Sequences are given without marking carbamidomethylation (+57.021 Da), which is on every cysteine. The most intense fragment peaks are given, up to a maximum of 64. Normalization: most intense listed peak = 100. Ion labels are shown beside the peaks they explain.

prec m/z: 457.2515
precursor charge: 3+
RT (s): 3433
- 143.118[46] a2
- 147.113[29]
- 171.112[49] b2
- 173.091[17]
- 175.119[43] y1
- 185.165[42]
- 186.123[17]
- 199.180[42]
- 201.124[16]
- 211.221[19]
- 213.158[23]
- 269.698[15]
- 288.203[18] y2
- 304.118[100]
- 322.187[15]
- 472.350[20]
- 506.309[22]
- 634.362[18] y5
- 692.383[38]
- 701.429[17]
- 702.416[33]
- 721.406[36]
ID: VALPMHSFAQLR (confidence 0.90)
Modified residues: none
Elemental formula: C62H100N18O15S
Calculated monoisotopic mass: 1368.7336 Da
Error: -0.7 ppm
Explained intensity: 26%
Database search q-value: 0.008
Taxon: Bos taurus
Order not fixed by the main ion series: V1-A2, L3-S7, F8-Q10

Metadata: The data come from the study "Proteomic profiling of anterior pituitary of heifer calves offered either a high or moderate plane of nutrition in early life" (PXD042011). Species sampled: Bos taurus. Recorded for this sample: material: anterior pituitary; time: 21 weeks of age. Protease: trypsin. Note that the data were acquired on Q Exactive HF with HCD fragmentation.